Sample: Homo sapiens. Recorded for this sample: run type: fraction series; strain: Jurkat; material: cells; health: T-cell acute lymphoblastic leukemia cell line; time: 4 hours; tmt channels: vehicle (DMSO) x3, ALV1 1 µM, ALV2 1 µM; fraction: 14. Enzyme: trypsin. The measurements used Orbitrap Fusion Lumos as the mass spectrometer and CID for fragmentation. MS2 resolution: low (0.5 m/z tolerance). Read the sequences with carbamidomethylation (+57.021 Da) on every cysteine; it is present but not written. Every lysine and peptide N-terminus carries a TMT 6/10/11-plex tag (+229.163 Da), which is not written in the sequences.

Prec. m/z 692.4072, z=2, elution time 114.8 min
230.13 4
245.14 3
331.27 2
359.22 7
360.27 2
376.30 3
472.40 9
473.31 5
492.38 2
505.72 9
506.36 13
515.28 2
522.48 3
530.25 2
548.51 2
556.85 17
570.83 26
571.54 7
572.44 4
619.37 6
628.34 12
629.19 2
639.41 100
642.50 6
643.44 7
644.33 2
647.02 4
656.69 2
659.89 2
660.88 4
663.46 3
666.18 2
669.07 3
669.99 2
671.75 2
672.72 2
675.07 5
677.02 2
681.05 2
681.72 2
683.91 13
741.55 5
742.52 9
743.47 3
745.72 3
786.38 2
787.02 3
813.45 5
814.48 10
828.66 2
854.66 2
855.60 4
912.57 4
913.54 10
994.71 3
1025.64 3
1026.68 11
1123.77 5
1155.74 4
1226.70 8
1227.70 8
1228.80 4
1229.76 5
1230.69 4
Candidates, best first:
#1 ELVAVLREPE	0.99
PTMs: only the fixed ones
Calculated monoisotopic mass: 1382.7972 Da
Precursor error: +1.9 ppm
Explained intensity: 19%
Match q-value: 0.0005
Protein match: Polyamine-modulated factor 1 (PMF1, Q6P1K2)
Residues whose order the peaks leave open: R7-E8, P9-E10
Fragment annotation:
  245.14 y2
  331.27 a1
  359.22 b1
  360.27 b1 isotope
  472.40 b2
  530.25 y4
  571.54 b3
  642.50 b4
  643.44 y5
  644.33 y5 isotope
  741.55 b5
  742.52 y6
  743.47 y6 isotope
  813.45 y7
  854.66 b6
  912.57 y8
  1025.64 y9